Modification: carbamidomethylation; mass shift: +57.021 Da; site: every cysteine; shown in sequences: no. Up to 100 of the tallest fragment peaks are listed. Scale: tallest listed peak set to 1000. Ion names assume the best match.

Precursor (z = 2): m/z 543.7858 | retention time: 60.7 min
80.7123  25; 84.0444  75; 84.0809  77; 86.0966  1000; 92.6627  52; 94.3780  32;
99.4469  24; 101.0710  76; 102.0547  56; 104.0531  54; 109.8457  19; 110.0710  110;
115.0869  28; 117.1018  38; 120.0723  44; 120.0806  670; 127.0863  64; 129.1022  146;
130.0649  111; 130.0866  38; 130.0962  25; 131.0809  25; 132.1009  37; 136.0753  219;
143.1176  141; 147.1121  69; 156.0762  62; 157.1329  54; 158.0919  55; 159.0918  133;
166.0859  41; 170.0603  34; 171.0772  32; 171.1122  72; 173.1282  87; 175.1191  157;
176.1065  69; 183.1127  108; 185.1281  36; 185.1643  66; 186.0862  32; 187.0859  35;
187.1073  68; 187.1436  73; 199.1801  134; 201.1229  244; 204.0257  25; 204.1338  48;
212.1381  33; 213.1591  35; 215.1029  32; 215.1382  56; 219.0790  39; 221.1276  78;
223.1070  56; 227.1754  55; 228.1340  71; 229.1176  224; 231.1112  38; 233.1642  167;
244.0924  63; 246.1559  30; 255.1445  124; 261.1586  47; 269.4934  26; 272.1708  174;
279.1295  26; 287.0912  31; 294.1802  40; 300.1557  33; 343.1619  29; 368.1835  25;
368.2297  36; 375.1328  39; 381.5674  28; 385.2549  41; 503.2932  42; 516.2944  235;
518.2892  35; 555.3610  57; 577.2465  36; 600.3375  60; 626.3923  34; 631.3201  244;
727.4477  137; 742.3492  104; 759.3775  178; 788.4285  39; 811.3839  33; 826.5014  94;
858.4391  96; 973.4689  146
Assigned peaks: 175.1191 [y1], 272.1708 [y2], 385.2549 [y3], 516.2944 [y4], 631.3201 [y5], 759.3775 [y6], 858.4391 [y7], 973.4689 [y8], 229.1176 [b2], 158.0919 [y1-17], 255.1445 [y2-17], 368.2297 [y3-17], 742.3492 [y6-17], 201.1229 [a2], 343.1619 [int DVQ], 375.1328 [int QDM], 84.0444 [immonium Q-17], 86.0966 [immonium L/I], 101.0710 [immonium Q], 104.0531 [immonium M]
Putative peptide: LDVQDMLPR
Certainty: 0.99
Modifications: none; Calculated monoisotopic mass: 1085.5539 Da; Error: +2.9 ppm; Share of listed intensity explained: 41%; Protein match: Carbonic anhydrase 6 (CA6, P23280); Species: Homo sapiens; Precursor neutral mass: 1085.557 Da; Order not shown by the fragments: none

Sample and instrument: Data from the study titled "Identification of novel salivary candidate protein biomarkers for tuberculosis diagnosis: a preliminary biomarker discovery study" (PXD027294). Sample organism: Homo sapiens. Experimental condition: material: saliva. Proteins were subjected to digestion with trypsin. Spectra were acquired by HCD fragmentation; the instrument was Q Exactive.